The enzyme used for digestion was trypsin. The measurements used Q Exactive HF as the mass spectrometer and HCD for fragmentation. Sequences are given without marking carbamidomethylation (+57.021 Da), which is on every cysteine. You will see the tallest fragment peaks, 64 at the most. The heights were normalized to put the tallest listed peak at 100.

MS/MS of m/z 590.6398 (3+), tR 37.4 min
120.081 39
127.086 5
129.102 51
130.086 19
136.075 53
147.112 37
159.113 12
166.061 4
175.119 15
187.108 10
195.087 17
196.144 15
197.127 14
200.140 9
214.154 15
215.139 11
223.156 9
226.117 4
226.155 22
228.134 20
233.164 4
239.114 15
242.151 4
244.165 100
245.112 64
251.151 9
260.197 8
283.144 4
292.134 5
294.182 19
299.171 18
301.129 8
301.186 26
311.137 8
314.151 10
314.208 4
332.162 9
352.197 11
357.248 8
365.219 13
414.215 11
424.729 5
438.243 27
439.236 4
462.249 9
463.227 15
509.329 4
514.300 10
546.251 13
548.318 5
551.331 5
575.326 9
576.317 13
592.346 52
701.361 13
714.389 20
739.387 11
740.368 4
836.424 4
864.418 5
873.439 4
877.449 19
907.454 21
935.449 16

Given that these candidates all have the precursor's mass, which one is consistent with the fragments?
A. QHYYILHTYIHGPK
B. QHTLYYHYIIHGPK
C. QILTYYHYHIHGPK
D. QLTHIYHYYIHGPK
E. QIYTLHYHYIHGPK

Option D: QLTHIYHYYIHGPK. Counting the matched b and y ions gives 6 for A, 5 for B, 6 for C, 9 for D and 7 for E.

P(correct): 0.99
Ion assignments: y1-H2O 129.102; y1-NH3 130.086; Y immonium 136.075; y1 147.112; a2 214.154; y2-H2O 226.155; b2 242.151; y2 244.165; y3 301.186; int. LTH 352.197; int. HIY 414.215; y4 438.243; y7^2 439.236; b4-H2O 462.249; b4-NH3 463.227; y5 551.331; b5-H2O 575.326; b5-NH3 576.317; y6 714.389; b6-NH3 739.387; y7 877.449